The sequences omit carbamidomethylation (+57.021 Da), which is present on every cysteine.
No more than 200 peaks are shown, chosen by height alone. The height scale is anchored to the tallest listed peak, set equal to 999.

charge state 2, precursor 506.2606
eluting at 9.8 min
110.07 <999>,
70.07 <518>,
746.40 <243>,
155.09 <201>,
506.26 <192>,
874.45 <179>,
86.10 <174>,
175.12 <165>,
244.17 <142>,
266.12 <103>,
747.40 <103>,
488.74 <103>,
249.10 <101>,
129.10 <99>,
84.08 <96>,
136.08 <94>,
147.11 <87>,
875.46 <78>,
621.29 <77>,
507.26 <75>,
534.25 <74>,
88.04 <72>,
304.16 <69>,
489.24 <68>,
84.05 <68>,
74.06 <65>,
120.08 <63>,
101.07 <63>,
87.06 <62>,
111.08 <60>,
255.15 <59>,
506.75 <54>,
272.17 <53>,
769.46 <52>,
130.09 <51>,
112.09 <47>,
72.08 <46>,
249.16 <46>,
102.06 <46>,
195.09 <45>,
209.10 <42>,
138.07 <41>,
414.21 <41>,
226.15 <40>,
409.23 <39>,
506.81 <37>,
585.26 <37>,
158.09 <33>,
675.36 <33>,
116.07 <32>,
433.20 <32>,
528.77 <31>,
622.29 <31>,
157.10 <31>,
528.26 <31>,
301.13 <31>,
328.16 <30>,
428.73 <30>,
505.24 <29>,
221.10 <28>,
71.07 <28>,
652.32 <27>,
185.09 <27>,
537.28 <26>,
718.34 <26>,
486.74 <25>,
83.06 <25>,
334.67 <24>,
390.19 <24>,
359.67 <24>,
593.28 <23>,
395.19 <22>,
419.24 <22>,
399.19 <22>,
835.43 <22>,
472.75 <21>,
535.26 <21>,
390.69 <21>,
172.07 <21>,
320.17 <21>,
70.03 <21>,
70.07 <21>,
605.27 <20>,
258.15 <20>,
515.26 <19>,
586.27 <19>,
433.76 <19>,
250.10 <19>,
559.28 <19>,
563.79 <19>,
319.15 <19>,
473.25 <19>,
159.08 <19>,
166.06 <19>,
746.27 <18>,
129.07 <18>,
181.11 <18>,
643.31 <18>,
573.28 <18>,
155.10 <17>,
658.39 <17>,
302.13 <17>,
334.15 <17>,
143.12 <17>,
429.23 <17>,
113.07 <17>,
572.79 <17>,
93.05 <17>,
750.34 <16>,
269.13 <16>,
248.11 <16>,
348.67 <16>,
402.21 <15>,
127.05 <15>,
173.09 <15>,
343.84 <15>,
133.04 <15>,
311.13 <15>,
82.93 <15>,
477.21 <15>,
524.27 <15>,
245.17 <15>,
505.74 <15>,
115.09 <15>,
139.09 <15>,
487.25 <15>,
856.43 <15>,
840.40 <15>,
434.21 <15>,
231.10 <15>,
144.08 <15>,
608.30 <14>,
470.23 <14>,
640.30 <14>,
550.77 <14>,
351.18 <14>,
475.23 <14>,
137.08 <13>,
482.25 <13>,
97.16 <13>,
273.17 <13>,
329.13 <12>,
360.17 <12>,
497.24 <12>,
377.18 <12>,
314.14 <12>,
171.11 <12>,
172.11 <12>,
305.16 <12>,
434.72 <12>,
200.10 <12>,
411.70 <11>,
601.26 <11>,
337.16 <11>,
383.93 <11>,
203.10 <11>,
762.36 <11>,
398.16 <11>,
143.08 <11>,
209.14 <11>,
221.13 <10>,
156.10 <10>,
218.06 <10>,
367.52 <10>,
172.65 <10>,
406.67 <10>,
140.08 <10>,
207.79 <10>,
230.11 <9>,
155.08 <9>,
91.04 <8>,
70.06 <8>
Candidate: HQAQQFPR (near certain)
Molecular formula: C44H66N16O12
Calculated mass: 1010.5046 Da
Matched intensity: 43%
Order not shown by the fragments: none
Peaks accounted for: 70.07: imm P, 71.07: imm P iso1, 84.05: imm Q-NH3, 101.07: imm Q, 110.07: imm H, 111.08: imm H iso1, 112.09: imm R-NH3, 120.08: imm F, 158.09: y1-NH3, 172.11: int QA-CO, 175.12: y1, 200.10: int QA, 248.11: b2-H2O, 249.10: b2-NH3, 250.10: b2-NH3 iso1, 255.15: y2-NH3, 266.12: b2, 272.17: y2, 273.17: y2 iso1, 319.15: b3-H2O, 328.16: int QAQ, 337.16: b3, 402.21: y3-NH3, 419.24: y3, 475.23: int AQQF, 593.28: b5, 675.36: y5, 746.40: y6, 747.40: y6 iso1, 874.45: y7, 875.46: y7 iso1
Another precursor seems to contribute: IYHAHVNHTAASPSTEER/4 at m/z 505.75, with 304.16: y2, 414.21: b3, 433.20: y3, 534.25: y4, 621.29: y5, 718.34: y6, 835.43: b7

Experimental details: Protein cleavage by trypsin. The peptide ions were fragmented by HCD.